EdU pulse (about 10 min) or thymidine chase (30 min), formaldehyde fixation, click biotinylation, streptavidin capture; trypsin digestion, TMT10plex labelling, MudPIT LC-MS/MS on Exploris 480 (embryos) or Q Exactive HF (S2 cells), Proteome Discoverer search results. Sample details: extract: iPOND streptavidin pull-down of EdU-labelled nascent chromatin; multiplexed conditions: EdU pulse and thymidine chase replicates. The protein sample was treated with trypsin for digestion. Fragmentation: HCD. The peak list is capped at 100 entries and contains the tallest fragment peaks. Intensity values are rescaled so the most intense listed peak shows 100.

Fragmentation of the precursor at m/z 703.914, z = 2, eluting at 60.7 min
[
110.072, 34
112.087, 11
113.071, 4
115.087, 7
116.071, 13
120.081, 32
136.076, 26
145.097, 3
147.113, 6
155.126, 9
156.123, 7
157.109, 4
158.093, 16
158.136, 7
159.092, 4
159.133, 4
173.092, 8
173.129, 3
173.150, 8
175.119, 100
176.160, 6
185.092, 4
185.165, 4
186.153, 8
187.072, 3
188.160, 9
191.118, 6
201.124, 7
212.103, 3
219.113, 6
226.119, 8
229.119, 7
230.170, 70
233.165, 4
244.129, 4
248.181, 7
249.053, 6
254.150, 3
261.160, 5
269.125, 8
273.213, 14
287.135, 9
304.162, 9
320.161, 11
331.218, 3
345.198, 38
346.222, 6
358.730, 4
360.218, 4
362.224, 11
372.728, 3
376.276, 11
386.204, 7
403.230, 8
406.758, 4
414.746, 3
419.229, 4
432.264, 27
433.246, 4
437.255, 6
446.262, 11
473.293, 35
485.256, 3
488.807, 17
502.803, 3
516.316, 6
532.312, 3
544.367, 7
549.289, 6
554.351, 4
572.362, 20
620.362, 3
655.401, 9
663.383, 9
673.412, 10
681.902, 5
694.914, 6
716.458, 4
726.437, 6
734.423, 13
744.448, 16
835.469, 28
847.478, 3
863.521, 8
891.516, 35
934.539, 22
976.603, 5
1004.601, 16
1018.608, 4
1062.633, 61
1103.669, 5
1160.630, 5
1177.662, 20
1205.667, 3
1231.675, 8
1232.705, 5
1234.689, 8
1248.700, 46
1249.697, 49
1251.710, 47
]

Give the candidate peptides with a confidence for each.
DK(tmt)VTAFIVER
How sure: high

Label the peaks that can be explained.
y1	175.119
whole tag	230.170
b2	473.293
b6	891.516
immonium F	120.081
y7	835.469
y8	934.539
b3	572.362
y1-NH3	158.093
b7	1004.601
b5	744.448
y6	734.423
b6^2+	446.262
int TAF	320.161
immonium R-NH3	112.087
b4	673.412
y5	663.383
y2	304.162
y2-NH3	287.135
b4-H2O	655.401
a6	863.521
y3	403.230
a3	544.367
y3-NH3	386.204
y4	516.316
b6-H2O^2+	437.255
precursor-H2O^2+	694.914
b5-H2O	726.437
a7	976.603
b9	1232.705
b8	1103.669
b3-H2O	554.351
int TAFI	433.246
int VTAF	419.229
y1-H2O	157.109
b5^2+	372.728
b7^2+	502.803

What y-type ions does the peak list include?
y1, y2, y3, y4, y5, y6, y7 and y8.

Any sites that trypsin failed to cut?
Count: 1. Location: after K2.